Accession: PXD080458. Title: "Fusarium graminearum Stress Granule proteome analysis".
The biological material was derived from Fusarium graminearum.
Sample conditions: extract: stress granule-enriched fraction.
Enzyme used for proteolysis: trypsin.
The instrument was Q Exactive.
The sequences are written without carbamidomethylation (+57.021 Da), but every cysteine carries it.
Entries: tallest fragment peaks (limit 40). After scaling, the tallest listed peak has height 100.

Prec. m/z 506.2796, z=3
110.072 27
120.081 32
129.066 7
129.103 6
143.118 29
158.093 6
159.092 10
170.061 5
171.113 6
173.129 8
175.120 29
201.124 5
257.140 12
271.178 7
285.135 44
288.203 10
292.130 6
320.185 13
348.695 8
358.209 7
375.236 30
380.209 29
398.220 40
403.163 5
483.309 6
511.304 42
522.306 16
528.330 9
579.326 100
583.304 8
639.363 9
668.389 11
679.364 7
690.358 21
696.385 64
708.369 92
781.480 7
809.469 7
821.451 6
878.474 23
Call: HFLLQGLEGFSIR
How sure: near certain
Molecular formula: C71H109N19O18; Calculated mass: 1515.8198 Da; Mass error: -1.9 ppm; Matched intensity: 93%; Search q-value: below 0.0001; Protein's organism: Gibberella zeae; Precursor neutral mass: 1515.817 Da; Order not fixed by the main ion series: H1-F2
Fragment annotation:
110.072 27 imm(H)
120.081 32 imm(F)
129.066 7 unassigned
129.103 6 unassigned
143.118 29 internal GL-CO
158.093 6 y1-NH3
159.092 10 unassigned
170.061 5 unassigned
171.113 6 internal GL
173.129 8 internal SI-CO
175.120 29 y1
201.124 5 internal SI
257.140 12 a2
271.178 7 y2-NH3
285.135 44 b2
288.203 10 y2
292.130 6 internal GFS
320.185 13 b5++
348.695 8 b6++
358.209 7 y3-NH3
375.236 30 y3
380.209 29 b3-H2O
398.220 40 b3
403.163 5 unassigned
483.309 6 a4
511.304 42 b4
522.306 16 y4
528.330 9 unassigned
579.326 100 y5
583.304 8 unassigned
639.363 9 b5
668.389 11 a6
679.364 7 b6-NH3
690.358 21 y6-H2O
696.385 64 b6
708.369 92 y6
781.480 7 unassigned
809.469 7 b7
821.451 6 y7
878.474 23 y8